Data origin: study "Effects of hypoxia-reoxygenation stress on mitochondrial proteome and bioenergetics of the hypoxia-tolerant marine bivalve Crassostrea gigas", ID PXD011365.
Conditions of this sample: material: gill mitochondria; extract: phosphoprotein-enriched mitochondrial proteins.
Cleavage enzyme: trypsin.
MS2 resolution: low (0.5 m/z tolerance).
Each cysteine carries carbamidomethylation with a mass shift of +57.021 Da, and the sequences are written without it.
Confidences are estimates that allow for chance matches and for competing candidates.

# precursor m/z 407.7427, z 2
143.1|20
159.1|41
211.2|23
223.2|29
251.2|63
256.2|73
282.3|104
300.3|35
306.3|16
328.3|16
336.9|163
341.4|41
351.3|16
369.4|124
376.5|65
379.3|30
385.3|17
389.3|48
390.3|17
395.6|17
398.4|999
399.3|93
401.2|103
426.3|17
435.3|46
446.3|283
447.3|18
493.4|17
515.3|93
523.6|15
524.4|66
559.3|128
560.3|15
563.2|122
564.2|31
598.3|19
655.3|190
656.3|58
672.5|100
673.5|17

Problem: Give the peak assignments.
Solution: 389.3 (y4); 446.3 (y5); 559.3 (y6); 672.5 (y7); 336.9 (y7²⁺); 143.1 (b2); 256.2 (b3); 369.4 (b4); 426.3 (b5); 341.4 (a4); 398.4 (p-H2O²⁺); 390.3 (y4 13C); 447.3 (y5 13C); 560.3 (y6 13C); 673.5 (y7 13C)

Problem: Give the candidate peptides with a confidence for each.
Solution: AALLGGGQK [99%]